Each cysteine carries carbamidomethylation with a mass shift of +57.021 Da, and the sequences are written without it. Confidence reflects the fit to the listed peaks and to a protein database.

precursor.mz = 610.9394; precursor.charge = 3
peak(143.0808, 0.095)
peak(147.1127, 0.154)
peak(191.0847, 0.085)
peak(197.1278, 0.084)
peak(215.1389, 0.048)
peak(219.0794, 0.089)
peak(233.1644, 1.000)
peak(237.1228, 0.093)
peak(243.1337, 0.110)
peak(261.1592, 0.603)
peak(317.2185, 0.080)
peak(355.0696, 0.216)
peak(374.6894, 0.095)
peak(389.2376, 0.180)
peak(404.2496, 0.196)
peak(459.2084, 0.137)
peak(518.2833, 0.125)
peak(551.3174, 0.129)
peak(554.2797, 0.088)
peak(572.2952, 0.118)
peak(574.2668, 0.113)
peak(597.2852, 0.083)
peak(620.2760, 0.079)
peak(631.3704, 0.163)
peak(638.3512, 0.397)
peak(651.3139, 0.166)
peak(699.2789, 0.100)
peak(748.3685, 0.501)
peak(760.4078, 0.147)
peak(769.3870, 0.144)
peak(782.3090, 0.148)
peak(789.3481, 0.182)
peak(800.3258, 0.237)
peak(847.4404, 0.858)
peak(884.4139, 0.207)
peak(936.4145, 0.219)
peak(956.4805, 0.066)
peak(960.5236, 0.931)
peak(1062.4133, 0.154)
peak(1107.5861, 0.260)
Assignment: SMIHDDTFDMSFSGLK
Confidence: 99%
Modified residues: none | Calculated monoisotopic mass: 1829.7964 Da | Matched intensity: 24% | Bonds covered: 10 of 15 | Source protein: tRNA N6-adenosine threonylcarbamoyltransferase (tsaD, Q6MQ48) | Taxon: Bdellovibrio bacteriovorus | Order not shown by the fragments: S1-M2, I3-D6, G14-L15
Ions assigned: y1 (147.1127); y3 (317.2185); y4 (404.2496); y5 (551.3174); y6 (638.3512); y7 (769.3870); y8 (884.4139); b2 (219.0794); b6 (699.2789); b7 (800.3258); b9 (1062.4133); b7-H2O (782.3090); a2 (191.0847)
Probably co-isolated: IFISELELEK, 2+, precursor 610.84. Ions: b2 (261.1592); y3 (389.2376); y4 (518.2833); y6 (760.4078); y7 (847.4404); y8 (960.5236); y9 (1107.5861)

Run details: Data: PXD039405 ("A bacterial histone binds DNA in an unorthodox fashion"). Sample details: organism: Bdellovibrio bacteriovorus; material: cells; extract: whole cell extract; method: Q Exactive, HCD, 120 min gradient. The sample was digested using trypsin. Fragmentation = HCD.